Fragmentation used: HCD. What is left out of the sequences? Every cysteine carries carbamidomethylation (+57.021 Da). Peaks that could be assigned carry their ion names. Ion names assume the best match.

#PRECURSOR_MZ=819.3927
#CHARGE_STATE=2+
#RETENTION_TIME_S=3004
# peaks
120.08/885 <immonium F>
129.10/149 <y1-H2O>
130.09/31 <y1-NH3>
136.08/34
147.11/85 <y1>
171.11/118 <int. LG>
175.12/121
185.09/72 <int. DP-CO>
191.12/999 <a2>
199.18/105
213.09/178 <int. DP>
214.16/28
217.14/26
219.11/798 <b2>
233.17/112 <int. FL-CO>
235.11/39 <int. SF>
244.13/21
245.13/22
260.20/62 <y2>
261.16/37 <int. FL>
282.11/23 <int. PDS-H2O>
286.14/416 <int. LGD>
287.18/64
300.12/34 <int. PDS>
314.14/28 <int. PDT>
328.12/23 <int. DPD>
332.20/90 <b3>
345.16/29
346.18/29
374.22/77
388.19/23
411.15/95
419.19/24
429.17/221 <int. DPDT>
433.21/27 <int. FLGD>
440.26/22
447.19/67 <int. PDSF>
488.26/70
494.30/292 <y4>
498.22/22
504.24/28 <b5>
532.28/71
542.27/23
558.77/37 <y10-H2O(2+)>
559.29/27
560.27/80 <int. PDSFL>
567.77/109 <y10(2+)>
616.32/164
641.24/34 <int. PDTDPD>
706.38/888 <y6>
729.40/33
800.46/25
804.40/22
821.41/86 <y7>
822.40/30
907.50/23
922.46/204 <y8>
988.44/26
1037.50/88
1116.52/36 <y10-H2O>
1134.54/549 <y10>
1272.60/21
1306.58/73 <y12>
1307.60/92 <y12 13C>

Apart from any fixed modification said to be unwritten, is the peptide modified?
No, there is none to report.

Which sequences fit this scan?
AFLGDPDTDPDSFLK (confidence 0.99)

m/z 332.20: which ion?
m/z 332.20 is identified as b3, representing the first 3 residues (AFL), charge 1+.

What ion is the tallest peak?
m/z 191.12 represents a2, namely the first 2 residues (AF), charge 1+, minus CO.

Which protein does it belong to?
Glutathione hydrolase 7 (GGT7, Q9UJ14), residues 49 to 63.

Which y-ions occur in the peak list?
y1, y2, y4, y6, y7, y8, y10 and y12.